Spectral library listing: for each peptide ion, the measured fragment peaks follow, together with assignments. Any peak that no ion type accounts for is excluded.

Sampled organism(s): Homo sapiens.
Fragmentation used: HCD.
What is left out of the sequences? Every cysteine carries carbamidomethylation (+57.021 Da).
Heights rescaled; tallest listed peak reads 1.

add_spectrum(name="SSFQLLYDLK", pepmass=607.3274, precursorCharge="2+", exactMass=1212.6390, peakList=[(84.045,0.05,"immonium Q-NH3"),(84.081,0.04,"immonium K-NH3"),(86.097,0.29,"immonium L/I"),(101.071,0.09,"immonium Q"),(120.081,1.00,"immonium F"),(129.102,0.10,"y1-H2O+"),(130.086,0.06,"y1-NH3+"),(136.076,0.08,"immonium Y"),(147.076,0.18,"a2+"),(147.113,0.16,"y1+"),(175.071,0.14,"b2+"),(199.181,0.06,"int(LL-CO)"),(207.113,0.09,"int(SF-CO)"),(227.175,0.07,"int(LL)"),(235.108,0.04,"int(SF)"),(242.150,0.04,"int(QL)"),(260.197,0.33,"y2+"),(276.134,0.29,"int(FQ)"),(279.096,0.03,"int(YD)"),(304.129,0.16,"b3-H2O+"),(375.223,0.14,"y3+"),(389.218,0.05,"int(FQL)"),(392.181,0.14,"int(LYD)"),(437.755,0.04,"y7-H2O++"),(450.198,0.05,"b4+"),(505.266,0.07,"int(LLYD)"),(538.287,0.24,"y4+"),(563.285,0.03,"b5+"),(651.370,0.28,"y5+"),(764.455,0.39,"y6+"),(874.503,0.04,"y7-H2O+"),(875.488,0.18,"y7-NH3+"),(892.514,0.14,"y7+"),(1039.582,0.09,"y8+")])
Conf.: secure, 99%

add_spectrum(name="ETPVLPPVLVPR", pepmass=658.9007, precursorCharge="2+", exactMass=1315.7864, peakList=[(102.055,0.03,"a1+"),(169.133,0.22,"int(PV-CO)"),(175.119,0.03,"y1+"),(197.128,0.30,"int(PV)"),(203.103,0.04,"a2+"),(213.087,0.05,"b2-H2O+"),(231.097,0.03,"b2+"),(272.171,0.12,"y2+"),(310.140,0.08,"b3-H2O+"),(310.212,0.15,"int(PVL)"),(389.252,0.32,"y7++"),(399.225,0.03,"a4+"),(409.208,0.08,"b4-H2O+"),(427.218,0.06,"b4+"),(445.793,0.03,"y8++"),(543.853,0.03,"y10++"),(680.445,0.10,"y6+"),(777.497,1.00,"y7+"),(890.581,0.16,"y8+"),(989.644,0.03,"y9+"),(1086.704,0.09,"y10+")])
Conf.: secure, 99%